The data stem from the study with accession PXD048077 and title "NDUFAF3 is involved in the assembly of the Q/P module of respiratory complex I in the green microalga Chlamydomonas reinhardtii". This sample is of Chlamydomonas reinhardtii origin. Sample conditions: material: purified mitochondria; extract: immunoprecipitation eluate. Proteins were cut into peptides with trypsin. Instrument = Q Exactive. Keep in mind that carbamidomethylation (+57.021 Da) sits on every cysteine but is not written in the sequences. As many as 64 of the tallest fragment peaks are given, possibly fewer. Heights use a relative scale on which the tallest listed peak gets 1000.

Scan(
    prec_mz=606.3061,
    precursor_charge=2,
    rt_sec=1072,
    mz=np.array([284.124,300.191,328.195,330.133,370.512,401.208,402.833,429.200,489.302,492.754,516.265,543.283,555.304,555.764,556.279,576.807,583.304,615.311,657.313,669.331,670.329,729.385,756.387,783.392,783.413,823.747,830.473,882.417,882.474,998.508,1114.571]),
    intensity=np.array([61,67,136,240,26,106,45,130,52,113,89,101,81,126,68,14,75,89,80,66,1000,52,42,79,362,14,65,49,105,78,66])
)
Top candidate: VDDVIN(deam)VSGHR (confidence 90%); else VDDVLN(deam)VSGHR (confidence 10%)
Leucine and isoleucine cannot be told apart here.
Calculated monoisotopic mass: 1210.5942 Da | Precursor mass error: +2.8 ppm | Neutral mass: 1210.598 Da | Stretches of unproven order: V1-D3, S8-R11
Assignments under the best match:
  330.133 b3
  401.208 a4
  429.200 b4
  555.304 y5
  657.313 b6
  670.329 y6
  756.387 b7
  783.413 y7
  882.417 b9-H2O
  882.474 y8